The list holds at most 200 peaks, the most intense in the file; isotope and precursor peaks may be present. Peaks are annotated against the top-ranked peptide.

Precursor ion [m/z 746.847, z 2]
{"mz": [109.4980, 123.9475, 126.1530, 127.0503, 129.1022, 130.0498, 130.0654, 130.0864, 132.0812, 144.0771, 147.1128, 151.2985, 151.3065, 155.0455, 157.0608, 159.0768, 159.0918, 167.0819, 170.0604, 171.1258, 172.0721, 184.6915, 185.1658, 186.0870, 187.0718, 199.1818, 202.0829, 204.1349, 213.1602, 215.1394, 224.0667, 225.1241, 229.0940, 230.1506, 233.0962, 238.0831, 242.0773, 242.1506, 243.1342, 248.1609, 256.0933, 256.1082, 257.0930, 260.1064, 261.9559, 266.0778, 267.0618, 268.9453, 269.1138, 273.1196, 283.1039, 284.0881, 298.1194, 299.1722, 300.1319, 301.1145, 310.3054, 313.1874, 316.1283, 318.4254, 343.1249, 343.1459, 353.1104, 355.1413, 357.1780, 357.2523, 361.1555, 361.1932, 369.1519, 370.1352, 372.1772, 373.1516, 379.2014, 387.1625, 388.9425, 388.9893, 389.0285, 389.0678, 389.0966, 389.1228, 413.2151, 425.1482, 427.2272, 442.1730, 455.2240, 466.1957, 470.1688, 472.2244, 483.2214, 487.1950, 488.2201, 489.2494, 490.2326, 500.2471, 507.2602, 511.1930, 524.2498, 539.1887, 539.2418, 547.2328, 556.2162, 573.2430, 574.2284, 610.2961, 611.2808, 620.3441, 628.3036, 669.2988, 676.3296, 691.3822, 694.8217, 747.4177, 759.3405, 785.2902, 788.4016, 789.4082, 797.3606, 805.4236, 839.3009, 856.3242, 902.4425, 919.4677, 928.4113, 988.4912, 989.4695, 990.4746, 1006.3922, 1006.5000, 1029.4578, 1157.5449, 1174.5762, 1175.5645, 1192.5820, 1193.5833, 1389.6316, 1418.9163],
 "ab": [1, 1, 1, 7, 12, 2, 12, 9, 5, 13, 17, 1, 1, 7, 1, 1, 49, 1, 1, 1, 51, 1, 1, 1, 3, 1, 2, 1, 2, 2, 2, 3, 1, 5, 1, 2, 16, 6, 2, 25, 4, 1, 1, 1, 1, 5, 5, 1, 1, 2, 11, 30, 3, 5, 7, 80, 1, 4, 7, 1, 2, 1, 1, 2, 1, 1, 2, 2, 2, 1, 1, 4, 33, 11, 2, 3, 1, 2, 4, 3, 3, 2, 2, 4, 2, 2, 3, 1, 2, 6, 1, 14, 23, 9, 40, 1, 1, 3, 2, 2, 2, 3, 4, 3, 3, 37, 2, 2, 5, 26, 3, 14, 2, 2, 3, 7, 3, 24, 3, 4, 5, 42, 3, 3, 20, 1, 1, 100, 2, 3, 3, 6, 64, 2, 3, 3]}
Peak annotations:
1006.5000: y9
301.1145: b3
1192.5820: y10
172.0721: b2
159.0918: immonium W
919.4677: y8
507.2602: y4
620.3441: y5
379.2014: y3
284.0881: b3-NH3
691.3822: y6
248.1609: y2
805.4236: y7
490.2326: y4-NH3
989.4695: y9-NH3
147.1128: y1
489.2494: y4-H2O
144.0771: a2
129.1022: y1-H2O
283.1039: b3-H2O
387.1625: int. SNNA
130.0864: y1-NH3
155.0455: b2-NH3
316.1283: int. EW
300.1319: int. NNA
242.1506: int. LQ
487.1950: b4
230.1506: y2-H2O
299.1722: int. NAL
902.4425: y8-NH3
313.1874: int. ALQ
574.2284: b5
373.1516: int. GEW
856.3242: b8-NH3
298.1194: int. EW-H2O
470.1688: b4-NH3
788.4016: y7-NH3
187.0718: int. GE
1174.5762: y10-H2O
413.2151: int. NNAL
988.4912: y9-H2O
556.2162: b5-H2O
785.2902: b7-NH3
361.1932: y3-H2O
355.1413: int. GEW-H2O
202.0829: int. SN
273.1196: a3
361.1555: int. QMT
427.2272: int. NALQ
1193.5833: y10 13C
260.1064: int. QM
229.0940: int. NN
343.1459: int. QMT-H2O
159.0768: int. GE-CO
186.0870: int. NA
233.0962: int. MT
990.4746: y9-NH3 13C
Matches:
1) NGEWSNNALQMTK, secure, 99%
Modified residues: none
Calculated mass: 1491.6776 Da
Intensity explained: 79%
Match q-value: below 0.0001

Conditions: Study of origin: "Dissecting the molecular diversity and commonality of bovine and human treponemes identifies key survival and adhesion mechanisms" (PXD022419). Conditions of this sample: organism: Treponema phagedenis; material: cell pellet. Enzyme: trypsin. Mass spectrometer: Q Exactive.